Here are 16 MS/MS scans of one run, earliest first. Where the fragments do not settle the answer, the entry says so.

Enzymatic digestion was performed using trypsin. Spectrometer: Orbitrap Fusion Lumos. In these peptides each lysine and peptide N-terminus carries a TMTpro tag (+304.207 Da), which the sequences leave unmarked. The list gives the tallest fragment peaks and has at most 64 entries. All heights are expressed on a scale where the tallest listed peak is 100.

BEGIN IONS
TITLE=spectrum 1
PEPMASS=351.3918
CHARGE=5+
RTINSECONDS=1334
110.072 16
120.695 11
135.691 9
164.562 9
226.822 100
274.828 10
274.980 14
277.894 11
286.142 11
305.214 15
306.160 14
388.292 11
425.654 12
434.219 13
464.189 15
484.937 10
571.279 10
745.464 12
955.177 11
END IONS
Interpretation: AKDSGDHQMR - 90%
Theoretical neutral mass: 1751.9234 Da; Share of listed intensity explained: 30%; Bond coverage: 3 of 9
Peaks accounted for: Imm-H = 110.072, y8-H2O^2 = 464.189, whole tag = 305.214, y2 = 306.160, y3 = 434.219, y4^2 = 286.142, y4 = 571.279

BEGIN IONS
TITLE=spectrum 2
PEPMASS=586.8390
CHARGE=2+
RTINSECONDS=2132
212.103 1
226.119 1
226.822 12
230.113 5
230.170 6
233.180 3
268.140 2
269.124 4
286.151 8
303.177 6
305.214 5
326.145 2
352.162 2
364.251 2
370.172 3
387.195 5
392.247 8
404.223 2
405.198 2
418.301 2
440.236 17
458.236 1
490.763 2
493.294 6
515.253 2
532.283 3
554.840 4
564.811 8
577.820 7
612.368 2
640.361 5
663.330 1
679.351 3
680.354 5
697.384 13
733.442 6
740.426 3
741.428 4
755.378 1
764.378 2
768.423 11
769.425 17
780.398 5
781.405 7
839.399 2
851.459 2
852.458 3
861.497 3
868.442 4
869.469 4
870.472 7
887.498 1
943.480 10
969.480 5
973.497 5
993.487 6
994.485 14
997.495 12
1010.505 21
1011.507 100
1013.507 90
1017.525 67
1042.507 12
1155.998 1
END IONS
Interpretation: LTVDQHR - 75%
Peaks accounted for: y3 = 440.236, b4 = 733.442, whole tag = 305.214, b5 = 861.497, b1 = 418.301, y6 = 755.378
Probable second peptide in the scan: STFGATQR (2+), giving y2 = 303.177, y3 = 404.223, b2 = 493.294, y5 = 532.283, b3 = 640.361, y6 = 679.351, b4 = 697.384, b5 = 768.423, y7 = 780.398, b6 = 869.469

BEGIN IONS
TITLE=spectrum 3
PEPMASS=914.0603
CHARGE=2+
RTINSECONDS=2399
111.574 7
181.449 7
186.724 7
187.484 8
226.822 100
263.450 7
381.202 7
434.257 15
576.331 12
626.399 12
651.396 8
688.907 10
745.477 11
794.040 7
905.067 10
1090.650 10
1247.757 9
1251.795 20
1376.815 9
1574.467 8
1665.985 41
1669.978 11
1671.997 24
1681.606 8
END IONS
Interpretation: EAAPAKAEK - 98%
Theoretical neutral mass: 1826.1083 Da; Share of listed intensity explained: 29%; Bond coverage: 5 of 8
Peaks accounted for: y6 = 1251.795, b1 = 434.257, y6^2 = 626.399, b3 = 576.331, b8^2 = 688.907, prec-H2O^2 = 905.067, b7 = 1247.757, b8 = 1376.815, y3 = 651.396

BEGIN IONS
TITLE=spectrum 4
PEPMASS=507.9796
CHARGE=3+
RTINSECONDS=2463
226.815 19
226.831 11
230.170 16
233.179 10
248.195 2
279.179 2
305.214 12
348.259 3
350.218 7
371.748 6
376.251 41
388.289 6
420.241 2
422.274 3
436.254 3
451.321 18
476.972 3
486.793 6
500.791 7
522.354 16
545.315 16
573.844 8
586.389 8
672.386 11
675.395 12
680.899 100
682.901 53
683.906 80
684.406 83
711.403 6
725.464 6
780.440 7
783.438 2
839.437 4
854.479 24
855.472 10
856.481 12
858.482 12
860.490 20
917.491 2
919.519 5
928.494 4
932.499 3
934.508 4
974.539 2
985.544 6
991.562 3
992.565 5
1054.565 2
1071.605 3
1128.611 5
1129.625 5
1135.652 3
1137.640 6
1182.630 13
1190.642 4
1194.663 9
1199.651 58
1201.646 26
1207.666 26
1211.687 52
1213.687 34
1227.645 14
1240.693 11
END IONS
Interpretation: APLREEAK - 90%
Theoretical neutral mass: 1520.9172 Da; Share of listed intensity explained: 14%; Bond coverage: 5 of 7
Peaks accounted for: b1 = 376.251, y1 = 451.321, y2 = 522.354, whole tag = 305.214, b3 = 586.389, y7^2 = 573.844, b6^2 = 500.791, y4 = 780.440, b4-NH3 = 725.464, b4^2 = 371.748, y5-NH3 = 919.519, a1 = 348.259, b7 = 1071.605

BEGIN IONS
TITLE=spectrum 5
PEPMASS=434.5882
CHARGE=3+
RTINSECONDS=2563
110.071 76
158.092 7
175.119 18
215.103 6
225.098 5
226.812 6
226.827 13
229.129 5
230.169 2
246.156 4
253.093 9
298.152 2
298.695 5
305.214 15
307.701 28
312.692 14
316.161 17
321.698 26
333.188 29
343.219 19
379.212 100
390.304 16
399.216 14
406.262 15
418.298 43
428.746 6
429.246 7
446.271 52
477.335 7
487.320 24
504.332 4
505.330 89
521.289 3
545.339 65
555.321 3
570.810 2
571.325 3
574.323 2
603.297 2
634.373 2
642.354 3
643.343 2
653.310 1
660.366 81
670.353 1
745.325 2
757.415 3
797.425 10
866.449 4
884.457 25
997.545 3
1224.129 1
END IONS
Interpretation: ISHDVISAR - 99%
Theoretical neutral mass: 1300.7424 Da; Share of listed intensity explained: 87%; Bond coverage: 8 of 8
Peaks accounted for: b4^2 = 379.212, b2 = 505.330, y6 = 660.366, Imm-H = 110.071, y5 = 545.339, y4 = 446.271, b1 = 418.298, y3 = 333.188, b3^2 = 321.698, y8 = 884.457, b2-H2O = 487.320, y1 = 175.119, y3-NH3 = 316.161, a1 = 390.304, whole tag = 305.214, b3-H2O^2 = 312.692, y7^2 = 399.216, y7 = 797.425, internal-HD = 253.093, a2 = 477.335, y1-NH3 = 158.092, y4-NH3 = 429.246, b5^2 = 428.746, internal-DV = 215.103, y2-NH3 = 229.129, internal-SH = 225.098, y2 = 246.156, y8-H2O = 866.449, b4 = 757.415, y6-H2O = 642.354, b8-H2O^2 = 555.321, y6-NH3 = 643.343

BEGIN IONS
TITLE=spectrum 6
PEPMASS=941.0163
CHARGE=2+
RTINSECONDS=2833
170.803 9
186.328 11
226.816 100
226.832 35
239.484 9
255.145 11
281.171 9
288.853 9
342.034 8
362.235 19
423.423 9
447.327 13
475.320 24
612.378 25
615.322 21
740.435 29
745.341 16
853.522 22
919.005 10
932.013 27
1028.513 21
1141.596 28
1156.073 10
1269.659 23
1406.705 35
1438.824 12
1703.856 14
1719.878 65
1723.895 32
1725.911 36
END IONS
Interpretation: GIHQLANVENQTPR - 90%
Theoretical neutral mass: 1880.0189 Da; Share of listed intensity explained: 43%; Bond coverage: 6 of 13
Peaks accounted for: y12 = 1406.705, b4 = 740.435, y10 = 1141.596, prec-H2O^2 = 932.013, b3 = 612.378, b2 = 475.320, y11 = 1269.659, b5 = 853.522, y5 = 615.322, y9 = 1028.513, b1 = 362.235, a2 = 447.327, y2-NH3 = 255.145

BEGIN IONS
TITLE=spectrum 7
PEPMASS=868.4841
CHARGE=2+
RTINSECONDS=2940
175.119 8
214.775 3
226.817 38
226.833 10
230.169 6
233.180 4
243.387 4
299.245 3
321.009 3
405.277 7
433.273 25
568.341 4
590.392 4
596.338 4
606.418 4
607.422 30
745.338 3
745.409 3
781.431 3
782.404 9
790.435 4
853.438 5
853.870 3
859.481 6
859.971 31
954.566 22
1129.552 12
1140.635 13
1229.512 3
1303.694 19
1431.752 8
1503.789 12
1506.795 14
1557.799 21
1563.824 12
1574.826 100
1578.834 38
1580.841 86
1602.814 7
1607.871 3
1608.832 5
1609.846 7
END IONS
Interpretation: QYGEAFEKR - 99%
Theoretical neutral mass: 1734.9550 Da; Share of listed intensity explained: 33%; Bond coverage: 6 of 8
Peaks accounted for: prec-NH3^2 = 859.971, y2 = 607.422, b1 = 433.273, y5 = 954.566, y8 = 1303.694, y7 = 1140.635, b7 = 1129.552, b4 = 782.404, y1 = 175.119, a1 = 405.277, prec-H2O^2 = 859.481, b5 = 853.438, b2 = 596.338, a2 = 568.341, y2-NH3 = 590.392, b8^2 = 781.431

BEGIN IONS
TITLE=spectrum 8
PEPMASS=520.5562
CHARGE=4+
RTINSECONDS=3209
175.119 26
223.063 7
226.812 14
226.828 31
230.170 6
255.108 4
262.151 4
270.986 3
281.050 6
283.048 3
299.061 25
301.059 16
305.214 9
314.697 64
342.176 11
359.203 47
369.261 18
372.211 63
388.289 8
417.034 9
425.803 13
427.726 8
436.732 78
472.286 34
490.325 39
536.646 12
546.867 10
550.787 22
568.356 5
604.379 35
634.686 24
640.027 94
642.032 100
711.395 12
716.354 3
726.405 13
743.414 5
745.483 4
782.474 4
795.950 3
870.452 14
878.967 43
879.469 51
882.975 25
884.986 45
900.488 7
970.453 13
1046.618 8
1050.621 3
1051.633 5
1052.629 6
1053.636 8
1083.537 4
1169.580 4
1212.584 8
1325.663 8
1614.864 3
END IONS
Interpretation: KIEIDEDRLPSR - 99%
Theoretical neutral mass: 2078.1981 Da; Share of listed intensity explained: 46%; Bond coverage: 11 of 11
Peaks accounted for: y7^2 = 436.732, y5^2 = 314.697, y6^2 = 372.211, y3 = 359.203, b3^2 = 490.325, b5^2 = 604.379, y4 = 472.286, y1 = 175.119, y9^2 = 550.787, b1^2 = 369.261, b2^2 = 425.803, y8-NH3 = 970.453, b8^3 = 536.646, y3-NH3 = 342.176, b4^2 = 546.867, whole tag = 305.214, y7-H2O^2 = 427.726, y10-NH3 = 1212.584, y11-NH3 = 1325.663, y6 = 743.414, y9-NH3 = 1083.537, y2 = 262.151, b8-NH3^2 = 795.950

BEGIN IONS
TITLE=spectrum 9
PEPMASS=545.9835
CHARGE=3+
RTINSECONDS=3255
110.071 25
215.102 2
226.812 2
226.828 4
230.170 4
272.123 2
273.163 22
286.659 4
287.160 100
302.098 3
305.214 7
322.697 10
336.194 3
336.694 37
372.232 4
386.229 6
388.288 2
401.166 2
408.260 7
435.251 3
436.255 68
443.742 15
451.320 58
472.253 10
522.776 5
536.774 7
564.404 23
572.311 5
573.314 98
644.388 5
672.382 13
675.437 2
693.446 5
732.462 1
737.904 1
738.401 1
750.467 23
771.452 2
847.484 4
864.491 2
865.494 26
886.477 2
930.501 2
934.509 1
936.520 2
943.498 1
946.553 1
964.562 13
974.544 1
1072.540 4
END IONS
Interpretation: MHVVDGEIK - 99%
Theoretical neutral mass: 1634.9311 Da; Share of listed intensity explained: 88%; Bond coverage: 8 of 8
Peaks accounted for: b2^2 = 287.160, b2 = 573.314, b1 = 436.255, y1 = 451.320, b3^2 = 336.694, y5 = 865.494, Imm-H = 110.071, y4 = 750.467, y2 = 564.404, b5^2 = 443.742, y6 = 964.562, b3 = 672.382, b6^2 = 472.253, whole tag = 305.214, b7^2 = 536.774, a1 = 408.260, b4^2 = 386.229, a3 = 644.388, y3 = 693.446, b7 = 1072.540, y5-H2O = 847.484, internal-DGE = 302.098, b5 = 886.477, internal-VDGE = 401.166, internal-VDG = 272.123, internal-VD = 215.102, b4 = 771.452, y3-H2O = 675.437, y6-H2O = 946.553, y4-H2O = 732.462, b6 = 943.498

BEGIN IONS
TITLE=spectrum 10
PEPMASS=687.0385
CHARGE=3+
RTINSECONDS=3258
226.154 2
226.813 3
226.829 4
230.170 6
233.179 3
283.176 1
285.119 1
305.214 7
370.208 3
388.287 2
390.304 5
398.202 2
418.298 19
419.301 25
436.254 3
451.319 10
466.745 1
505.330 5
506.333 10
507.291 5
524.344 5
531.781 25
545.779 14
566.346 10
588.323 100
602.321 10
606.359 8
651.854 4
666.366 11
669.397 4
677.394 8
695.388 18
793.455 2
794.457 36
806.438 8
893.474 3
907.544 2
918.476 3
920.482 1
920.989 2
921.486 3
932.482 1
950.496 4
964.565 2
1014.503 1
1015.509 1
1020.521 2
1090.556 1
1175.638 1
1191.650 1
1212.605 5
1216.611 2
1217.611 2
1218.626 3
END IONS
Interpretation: MAVAESGMGIIEDK - 99%
Theoretical neutral mass: 2058.0986 Da; Share of listed intensity explained: 20%; Bond coverage: 10 of 13
Peaks accounted for: y3 = 695.388, y1 = 451.319, y2 = 566.346, b3 = 606.359, b4 = 677.394, b5 = 806.438, whole tag = 305.214, b2 = 507.291, b7 = 950.496, b6 = 893.474, b1 = 436.254, b7-H2O = 932.482

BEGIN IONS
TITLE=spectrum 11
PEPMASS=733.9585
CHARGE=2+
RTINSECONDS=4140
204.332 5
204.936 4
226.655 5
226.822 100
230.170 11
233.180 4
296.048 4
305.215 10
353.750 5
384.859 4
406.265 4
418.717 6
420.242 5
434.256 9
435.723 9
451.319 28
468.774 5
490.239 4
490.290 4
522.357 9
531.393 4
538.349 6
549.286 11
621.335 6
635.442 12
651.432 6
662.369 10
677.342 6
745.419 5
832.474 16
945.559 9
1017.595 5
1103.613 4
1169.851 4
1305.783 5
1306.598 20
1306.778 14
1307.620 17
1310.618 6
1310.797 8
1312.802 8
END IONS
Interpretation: EDLAVLAK - 99%
Theoretical neutral mass: 1465.9001 Da; Share of listed intensity explained: 29%; Bond coverage: 6 of 7
Peaks accounted for: y1 = 451.319, b5 = 832.474, y3 = 635.442, b2 = 549.286, b3 = 662.369, whole tag = 305.215, y2 = 522.357, b6 = 945.559, b1 = 434.256, a1 = 406.265

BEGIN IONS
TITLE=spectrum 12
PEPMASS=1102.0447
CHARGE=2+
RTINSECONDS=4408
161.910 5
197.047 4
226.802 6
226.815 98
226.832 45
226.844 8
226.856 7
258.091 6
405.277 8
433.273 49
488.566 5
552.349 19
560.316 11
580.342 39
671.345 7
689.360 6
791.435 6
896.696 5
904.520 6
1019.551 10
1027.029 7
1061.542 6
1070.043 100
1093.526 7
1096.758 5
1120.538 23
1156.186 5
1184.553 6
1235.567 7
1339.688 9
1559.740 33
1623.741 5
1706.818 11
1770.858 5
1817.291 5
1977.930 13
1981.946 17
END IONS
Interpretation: QFPNIDNAYM[Oxidation]ELGTNR - 90%
Theoretical neutral mass: 2202.0700 Da; Share of listed intensity explained: 57%; Bond coverage: 7 of 15
Peaks accounted for: prec-CH4SO^2 = 1070.043, b1 = 433.273, b2 = 580.342, y14-CH4SO = 1559.740, y10-CH4SO = 1120.538, a2 = 552.349, y15-CH4SO = 1706.818, y5 = 560.316, b6 = 1019.551, a1 = 405.277, y11-CH4SO = 1235.567, y6-H2O = 671.345, prec-NH3^2 = 1093.526, b5 = 904.520, b4 = 791.435, y10 = 1184.553, y6 = 689.360, y14 = 1623.741

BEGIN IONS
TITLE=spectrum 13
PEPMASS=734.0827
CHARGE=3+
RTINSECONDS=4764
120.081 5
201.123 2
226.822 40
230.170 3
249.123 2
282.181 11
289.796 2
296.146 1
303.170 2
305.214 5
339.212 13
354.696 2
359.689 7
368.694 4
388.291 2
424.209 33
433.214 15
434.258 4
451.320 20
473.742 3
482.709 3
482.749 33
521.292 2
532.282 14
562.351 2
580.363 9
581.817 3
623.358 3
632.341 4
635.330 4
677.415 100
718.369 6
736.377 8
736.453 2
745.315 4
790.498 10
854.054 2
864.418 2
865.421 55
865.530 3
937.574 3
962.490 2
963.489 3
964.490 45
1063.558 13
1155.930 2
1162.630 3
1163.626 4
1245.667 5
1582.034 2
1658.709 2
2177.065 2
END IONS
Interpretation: ESGGTEVVVTFIPEK - 99%
Theoretical neutral mass: 2199.2284 Da; Share of listed intensity explained: 60%; Bond coverage: 13 of 14
Peaks accounted for: y3 = 677.415, b6 = 865.421, b7 = 964.490, y1 = 451.320, b8 = 1063.558, y3^2 = 339.212, y4 = 790.498, y2 = 580.363, b5 = 736.377, b5-H2O = 718.369, b10-H2O = 1245.667, whole tag = 305.214, Imm-F = 120.081, b1 = 434.258, b9 13C = 1163.626, b4 = 635.330, b9 = 1162.630, y5 = 937.574, y2-H2O = 562.351, internal-VT = 201.123, internal-TF = 249.123, b2 = 521.292

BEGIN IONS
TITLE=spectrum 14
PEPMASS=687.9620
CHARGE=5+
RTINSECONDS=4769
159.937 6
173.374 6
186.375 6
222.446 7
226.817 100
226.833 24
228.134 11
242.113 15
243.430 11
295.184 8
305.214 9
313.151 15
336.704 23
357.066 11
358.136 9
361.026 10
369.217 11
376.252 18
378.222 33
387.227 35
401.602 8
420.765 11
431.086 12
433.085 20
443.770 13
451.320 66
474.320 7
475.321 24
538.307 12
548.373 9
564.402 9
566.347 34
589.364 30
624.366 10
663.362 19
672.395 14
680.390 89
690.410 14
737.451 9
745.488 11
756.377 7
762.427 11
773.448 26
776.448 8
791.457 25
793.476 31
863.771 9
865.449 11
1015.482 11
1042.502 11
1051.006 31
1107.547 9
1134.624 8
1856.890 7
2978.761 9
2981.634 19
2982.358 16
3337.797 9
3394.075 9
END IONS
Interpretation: AVNTTLNGGEQWMHEGAIATGTVINDK - 90%
Theoretical neutral mass: 3434.7749 Da; Share of listed intensity explained: 47%; Bond coverage: 12 of 26
Peaks accounted for: y3 = 680.390, y1 = 451.320, y2 = 566.347, y4 = 793.476, b17^2 = 1051.006, b3 = 589.364, b5-H2O = 773.448, b5 = 791.457, b2 = 475.321, y3-NH3 = 663.362, b1 = 376.252, b4 = 690.410, b4-H2O = 672.395, internal-LN = 228.134, b16^2 = 1015.482, b17-NH3^2 = 1042.502, whole tag = 305.214, internal-NGGE = 358.136, b18^2 = 1107.547, y4-NH3 = 776.448, y8-NH3 = 1134.624

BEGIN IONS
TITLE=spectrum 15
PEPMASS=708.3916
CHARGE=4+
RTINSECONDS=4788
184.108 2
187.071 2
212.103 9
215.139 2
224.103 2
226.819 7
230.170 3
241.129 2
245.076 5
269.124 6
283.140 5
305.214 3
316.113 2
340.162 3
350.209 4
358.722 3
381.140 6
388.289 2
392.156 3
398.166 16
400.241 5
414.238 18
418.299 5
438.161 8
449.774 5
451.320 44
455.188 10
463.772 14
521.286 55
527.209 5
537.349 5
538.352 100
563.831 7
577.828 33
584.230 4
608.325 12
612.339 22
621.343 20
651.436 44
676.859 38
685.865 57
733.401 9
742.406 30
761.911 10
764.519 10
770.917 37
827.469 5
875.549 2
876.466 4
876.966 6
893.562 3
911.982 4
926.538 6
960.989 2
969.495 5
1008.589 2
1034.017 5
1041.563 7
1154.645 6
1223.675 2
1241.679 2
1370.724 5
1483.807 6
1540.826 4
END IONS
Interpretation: ISHGQVDLSELGPNADELLSK - 99%
Theoretical neutral mass: 2829.5369 Da; Share of listed intensity explained: 89%; Bond coverage: 17 of 20
Peaks accounted for: y2 = 538.352, b10^2 = 685.865, b7^2 = 521.286, y3 = 651.436, y1 = 451.320, b10-H2O^2 = 676.859, b12^2 = 770.917, b8^2 = 577.828, b11^2 = 742.406, b9-H2O^2 = 612.339, b9^2 = 621.343, b5^2 = 414.238, internal-PNAD = 398.166, b6^2 = 463.772, b12-H2O^2 = 761.911, y4 = 764.519, b11-H2O^2 = 733.401, internal-PN = 212.103, b7 = 1041.563, b11 = 1483.807, internal-GPN = 269.124, b6 = 926.538, b14^2 13C = 876.966, b8 = 1154.645, internal-DE = 245.076, internal-PNADE = 527.209, b16^2 = 969.495, b5 = 827.469, b17^2 = 1034.017, b10 = 1370.724, internal-PNA = 283.140, b1 = 418.299, b12 = 1540.826, b4^2 = 350.209, b15^2 = 911.982, b14^2 = 876.466, internal-GPNA = 340.162, whole tag = 305.214, y5 = 893.562, b16-NH3^2 = 960.989, y6 = 1008.589, internal-AD = 187.071, internal-ADE = 316.113, internal-PN-CO = 184.108, b9 = 1241.679, b9-H2O = 1223.675, y5-H2O = 875.549

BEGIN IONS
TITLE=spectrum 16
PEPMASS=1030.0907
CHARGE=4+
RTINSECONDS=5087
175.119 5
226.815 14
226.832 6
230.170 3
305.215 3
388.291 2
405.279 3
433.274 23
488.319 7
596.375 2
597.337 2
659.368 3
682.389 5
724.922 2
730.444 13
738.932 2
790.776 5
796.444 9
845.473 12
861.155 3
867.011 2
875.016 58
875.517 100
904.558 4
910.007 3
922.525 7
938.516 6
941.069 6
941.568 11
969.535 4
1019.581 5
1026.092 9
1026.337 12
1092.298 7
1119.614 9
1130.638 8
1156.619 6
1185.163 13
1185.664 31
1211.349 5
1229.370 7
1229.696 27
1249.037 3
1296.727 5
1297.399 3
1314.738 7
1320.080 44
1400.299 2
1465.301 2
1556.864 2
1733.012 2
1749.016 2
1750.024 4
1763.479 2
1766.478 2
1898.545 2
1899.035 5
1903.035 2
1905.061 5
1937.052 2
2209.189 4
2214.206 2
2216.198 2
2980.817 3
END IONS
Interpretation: QPEVKEEKPEFDPILLRPVDDLELTVR - 90%
Theoretical neutral mass: 4116.3292 Da; Share of listed intensity explained: 53%; Bond coverage: 10 of 26
Peaks accounted for: y15^2 13C = 875.517, y15^2 = 875.016, b12^2 13C = 1185.664, b1 = 433.274, y6 = 730.444, b12^2 = 1185.163, y7 = 845.473, b8^2 13C = 941.568, y4 = 488.319, y10 = 1156.619, b8^2 = 941.069, y1 = 175.119, y15 13C = 1750.024, whole tag = 305.215, b3 = 659.368, a1 = 405.279, y15 = 1749.016, b7^2 = 724.922